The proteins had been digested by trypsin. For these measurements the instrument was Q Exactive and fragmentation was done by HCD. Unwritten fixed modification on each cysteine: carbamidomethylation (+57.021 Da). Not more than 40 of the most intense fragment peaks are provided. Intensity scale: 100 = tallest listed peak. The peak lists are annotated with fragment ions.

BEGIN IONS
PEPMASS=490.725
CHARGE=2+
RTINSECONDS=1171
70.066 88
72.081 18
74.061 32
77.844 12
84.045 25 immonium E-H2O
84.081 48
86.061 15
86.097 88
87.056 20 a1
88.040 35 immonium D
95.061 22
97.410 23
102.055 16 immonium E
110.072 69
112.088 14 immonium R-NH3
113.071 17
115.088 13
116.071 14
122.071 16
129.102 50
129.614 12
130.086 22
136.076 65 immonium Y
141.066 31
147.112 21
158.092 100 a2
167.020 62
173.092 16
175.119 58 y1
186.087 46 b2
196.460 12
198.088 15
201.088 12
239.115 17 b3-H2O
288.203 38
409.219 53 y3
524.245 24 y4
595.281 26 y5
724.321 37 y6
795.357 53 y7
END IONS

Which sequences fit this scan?
#1 NAAEADAYR - 0.99

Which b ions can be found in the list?
b2.

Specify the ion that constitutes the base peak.
The m/z 158.092 peak is a2, meaning the first 2 residues (NA), charge 1+, minus CO.

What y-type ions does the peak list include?
y1, y3, y4, y5, y6 and y7.

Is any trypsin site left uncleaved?
Zero.